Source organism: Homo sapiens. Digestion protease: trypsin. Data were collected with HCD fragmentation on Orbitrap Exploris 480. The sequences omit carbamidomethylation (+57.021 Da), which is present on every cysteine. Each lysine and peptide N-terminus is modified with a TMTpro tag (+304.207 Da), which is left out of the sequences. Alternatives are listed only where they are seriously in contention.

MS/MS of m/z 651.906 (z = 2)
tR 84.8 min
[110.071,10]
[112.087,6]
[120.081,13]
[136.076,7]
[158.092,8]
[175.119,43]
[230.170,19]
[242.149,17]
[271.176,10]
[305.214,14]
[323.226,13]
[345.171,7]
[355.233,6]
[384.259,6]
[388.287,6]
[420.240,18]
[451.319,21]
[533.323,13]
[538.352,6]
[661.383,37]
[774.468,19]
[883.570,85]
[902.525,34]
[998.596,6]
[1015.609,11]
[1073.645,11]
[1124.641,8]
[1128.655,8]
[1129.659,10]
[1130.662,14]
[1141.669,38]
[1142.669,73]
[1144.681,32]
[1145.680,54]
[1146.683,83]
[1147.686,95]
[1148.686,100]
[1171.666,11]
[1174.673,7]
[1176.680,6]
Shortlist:
1. DLQLQILR 99%
PTMs: only the fixed ones
Theoretical neutral mass: 1301.7992 Da
Cleavages seen: 7 of 7
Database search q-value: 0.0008
Protein: SUN domain-containing protein 1 (SUN1, O94901)
Protein positions: 553-560
Protein's organism: Homo sapiens
Measured neutral mass: 1301.797 Da
Order taken from the database: none
Peak annotations:
[110.071,10] none
[112.087,6] imm(R-NH3)
[120.081,13] none
[136.076,7] none
[158.092,8] y1-NH3
[175.119,43] y1
[230.170,19] none
[242.149,17] none
[271.176,10] y2-NH3
[305.214,14] cleaved tag
[323.226,13] none
[345.171,7] none
[355.233,6] int. LQL
[384.259,6] y3-NH3
[388.287,6] none
[420.240,18] b1
[451.319,21] none
[533.323,13] b2
[538.352,6] none
[661.383,37] b3
[774.468,19] b4
[883.570,85] y7
[902.525,34] b5
[998.596,6] none
[1015.609,11] b6
[1073.645,11] none
[1124.641,8] none
[1128.655,8] none
[1129.659,10] none
[1130.662,14] none
[1141.669,38] none
[1142.669,73] none
[1144.681,32] none
[1145.680,54] none
[1146.683,83] none
[1147.686,95] none
[1148.686,100] none
[1171.666,11] none
[1174.673,7] none
[1176.680,6] none